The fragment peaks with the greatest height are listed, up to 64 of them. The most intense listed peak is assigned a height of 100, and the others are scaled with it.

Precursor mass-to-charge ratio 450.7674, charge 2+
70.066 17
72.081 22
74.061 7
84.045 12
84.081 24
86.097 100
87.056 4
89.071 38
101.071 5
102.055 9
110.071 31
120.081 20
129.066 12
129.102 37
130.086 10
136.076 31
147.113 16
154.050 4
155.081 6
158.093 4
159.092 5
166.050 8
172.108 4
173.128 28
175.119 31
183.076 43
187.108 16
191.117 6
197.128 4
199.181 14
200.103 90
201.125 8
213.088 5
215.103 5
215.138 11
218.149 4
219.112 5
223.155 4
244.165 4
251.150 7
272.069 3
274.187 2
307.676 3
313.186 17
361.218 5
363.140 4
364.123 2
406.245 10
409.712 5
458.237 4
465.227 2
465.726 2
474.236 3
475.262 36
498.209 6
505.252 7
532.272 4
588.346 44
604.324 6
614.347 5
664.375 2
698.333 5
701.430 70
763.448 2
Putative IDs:
1) AQLINSVR | 99%
Calculated monoisotopic mass: 899.5189 Da
Bonds covered: 6 of 7
Order not fixed by the main ion series: A1-Q2
What each peak is: 72.081 imm. V, 84.045 imm. Q-NH3, 86.097 imm. L/I, 87.056 imm. N, 101.071 imm. Q, 158.093 y1-NH3, 172.108 a2, 175.119 y1, 183.076 b2-NH3, 187.108 internal SV, 200.103 b2, 274.187 y2, 313.186 b3, 361.218 y3, 406.245 y7-H2O^2, 458.237 y4-NH3, 475.262 y4, 588.346 y5, 701.430 y6

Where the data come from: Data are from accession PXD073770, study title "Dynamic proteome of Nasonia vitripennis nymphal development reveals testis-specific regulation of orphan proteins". Sample species: Nasonia vitripennis. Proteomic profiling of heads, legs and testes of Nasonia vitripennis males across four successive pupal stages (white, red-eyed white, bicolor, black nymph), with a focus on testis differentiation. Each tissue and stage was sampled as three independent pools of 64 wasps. Enzymatic digestion was performed using trypsin. Instrument for these spectra: Q Exactive HF.